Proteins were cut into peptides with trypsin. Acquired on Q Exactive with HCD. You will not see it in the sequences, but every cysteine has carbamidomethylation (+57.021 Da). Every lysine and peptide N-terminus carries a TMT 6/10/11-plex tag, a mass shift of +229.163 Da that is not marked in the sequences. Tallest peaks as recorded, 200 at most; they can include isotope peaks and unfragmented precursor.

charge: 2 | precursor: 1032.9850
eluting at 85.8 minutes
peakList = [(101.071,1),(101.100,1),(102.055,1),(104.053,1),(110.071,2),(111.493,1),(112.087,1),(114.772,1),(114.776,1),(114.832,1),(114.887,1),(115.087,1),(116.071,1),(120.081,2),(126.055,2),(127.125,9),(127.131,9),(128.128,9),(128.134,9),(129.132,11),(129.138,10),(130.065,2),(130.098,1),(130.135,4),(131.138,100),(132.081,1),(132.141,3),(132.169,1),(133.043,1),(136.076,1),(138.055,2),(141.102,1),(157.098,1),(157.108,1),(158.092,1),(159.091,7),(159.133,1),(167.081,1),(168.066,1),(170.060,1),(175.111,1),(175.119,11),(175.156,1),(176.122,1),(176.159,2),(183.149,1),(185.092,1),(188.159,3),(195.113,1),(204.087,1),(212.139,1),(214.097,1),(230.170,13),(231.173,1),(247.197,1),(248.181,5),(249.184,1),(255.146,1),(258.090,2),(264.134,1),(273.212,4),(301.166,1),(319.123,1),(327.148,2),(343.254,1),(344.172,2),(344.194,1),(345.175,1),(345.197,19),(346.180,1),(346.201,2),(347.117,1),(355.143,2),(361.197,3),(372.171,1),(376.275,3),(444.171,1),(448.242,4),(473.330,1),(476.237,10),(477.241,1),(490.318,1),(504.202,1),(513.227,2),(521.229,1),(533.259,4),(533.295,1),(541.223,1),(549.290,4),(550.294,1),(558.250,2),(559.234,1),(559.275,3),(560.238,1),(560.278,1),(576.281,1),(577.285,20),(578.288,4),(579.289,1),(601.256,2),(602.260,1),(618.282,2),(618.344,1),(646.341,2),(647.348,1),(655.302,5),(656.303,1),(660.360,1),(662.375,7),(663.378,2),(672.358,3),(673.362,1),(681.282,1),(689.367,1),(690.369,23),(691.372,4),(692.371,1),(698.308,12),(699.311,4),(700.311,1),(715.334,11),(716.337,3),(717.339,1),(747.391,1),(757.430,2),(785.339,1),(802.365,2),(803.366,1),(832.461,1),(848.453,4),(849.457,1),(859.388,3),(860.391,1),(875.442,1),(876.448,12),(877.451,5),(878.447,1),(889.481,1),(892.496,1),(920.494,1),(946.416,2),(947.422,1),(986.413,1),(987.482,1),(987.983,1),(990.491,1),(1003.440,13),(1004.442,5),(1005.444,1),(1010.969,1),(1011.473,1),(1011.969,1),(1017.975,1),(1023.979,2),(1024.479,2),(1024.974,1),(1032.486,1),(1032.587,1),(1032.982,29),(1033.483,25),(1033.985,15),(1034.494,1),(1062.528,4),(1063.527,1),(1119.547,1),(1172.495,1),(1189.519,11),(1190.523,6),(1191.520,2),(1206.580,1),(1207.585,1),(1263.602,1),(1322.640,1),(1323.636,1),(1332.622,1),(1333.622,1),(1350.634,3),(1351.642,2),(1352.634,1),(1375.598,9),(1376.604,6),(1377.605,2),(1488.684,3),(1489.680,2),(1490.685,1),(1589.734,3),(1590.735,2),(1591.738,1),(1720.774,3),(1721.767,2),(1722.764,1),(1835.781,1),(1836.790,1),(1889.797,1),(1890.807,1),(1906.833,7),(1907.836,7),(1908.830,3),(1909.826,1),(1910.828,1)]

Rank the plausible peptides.
DMTLWWGSGSPPCWR, probability 0.99

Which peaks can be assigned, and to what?
131.138	tag reporter
1032.982	precursor++
1033.483	precursor++ 13C
690.369	b(4)+
577.285	b(3)+
345.197	b(1)+
1033.985	precursor++ 13C2
230.170	intact tag
1003.440	y(9)+
876.448	b(5)+
698.308	y(5)-NH3+
175.119	y(1)+
715.334	y(5)+
1189.519	y(10)+
129.132	tag reporter
129.138	tag reporter
476.237	b(2)+
1375.598	y(11)+
127.131	tag reporter
127.125	tag reporter
128.134	tag reporter
128.128	tag reporter
159.091	Imm-W
662.375	a(4)+
1190.523	y(10)+ 13C
1376.604	y(11)+ 13C
1004.442	y(9)+ 13C
877.451	b(5)+ 13C
448.242	a(2)+
691.372	b(4)+ 13C
130.135	tag reporter
848.453	a(5)+
549.290	a(3)+
1062.528	b(6)+
578.288	b(3)+ 13C
699.311	y(5)-NH3+ 13C
672.358	b(4)-H2O+
716.337	y(5)+ 13C
1350.634	b(10)+
1720.774	y(14)+
132.141	tag reporter 13C
361.197	y(2)+
559.275	b(3)-H2O+
859.388	y(7)+
1488.684	y(12)+
1589.734	y(13)+
946.416	y(8)+
258.090	internal-PC
355.143	internal-PPC
601.256	y(4)-NH3+
618.282	y(4)+
1721.767	y(14)+ 13C
1489.680	y(12)+ 13C
1590.735	y(13)+ 13C
1377.605	y(11)+ 13C2
1191.520	y(10)+ 13C2
1024.479	precursor-H2O++ 13C
1351.642	b(10)+ 13C
1023.979	precursor-H2O++
346.201	b(1)+ 13C
802.365	y(6)+
344.172	y(2)-NH3+
663.378	a(4)+ 13C
1119.547	b(7)+
112.087	Imm-R-NH3
1034.494	precursor++ 13C3
133.043	Imm-C(cam)
1322.640	a(10)+
849.457	a(5)+ 13C
1063.527	b(6)+ 13C
158.092	y(1)-NH3+
1005.444	y(9)+ 13C2
1722.764	y(14)+ 13C2
1263.602	b(9)+
477.241	b(2)+ 13C
550.294	a(3)+ 13C
947.422	y(8)+ 13C
231.173	intact tag 13C
1332.622	b(10)-H2O+
541.223	internal-PPCW
1172.495	y(10)-NH3+
692.371	b(4)+ 13C2
860.391	y(7)+ 13C
1024.974	precursor-H2O++ 13C2
986.413	y(9)-NH3+
785.339	y(6)-NH3+
1490.685	y(12)+ 13C2
1591.738	y(13)+ 13C2
717.339	y(5)+ 13C2
347.117	internal-CW
319.123	internal-CW-CO
185.092	internal-SP
157.108	y(1)-H2O+
673.362	b(4)-H2O+ 13C
1333.622	b(10)-H2O+ 13C
1207.585	b(8)+ 13C
195.113	internal-PP
521.229	y(3)+
504.202	y(3)-NH3+
167.081	internal-SP-H2O
700.311	y(5)-NH3+ 13C2
176.122	y(1)+ 13C
345.175	y(2)-NH3+ 13C
1206.580	b(8)+
560.278	b(3)-H2O+ 13C
602.260	y(4)-NH3+ 13C
1352.634	b(10)+ 13C2
878.447	b(5)+ 13C2
346.180	internal-MTL
803.366	y(6)+ 13C
579.289	b(3)+ 13C2
1323.636	a(10)+ 13C
444.171	internal-PCW
157.098	internal-SP-CO
104.053	Imm-M

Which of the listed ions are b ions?
b1, b2, b3, b4, b5, b6, b7, b8, b9 and b10.

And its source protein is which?
Glutathione S-transferase rho (LOC102075633, A0A669CTM8), residues 4 to 18.

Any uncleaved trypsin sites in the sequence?
No site was missed.

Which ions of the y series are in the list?
y1, y2, y3, y4, y5, y6, y7, y8, y9, y10, y11, y12, y13 and y14.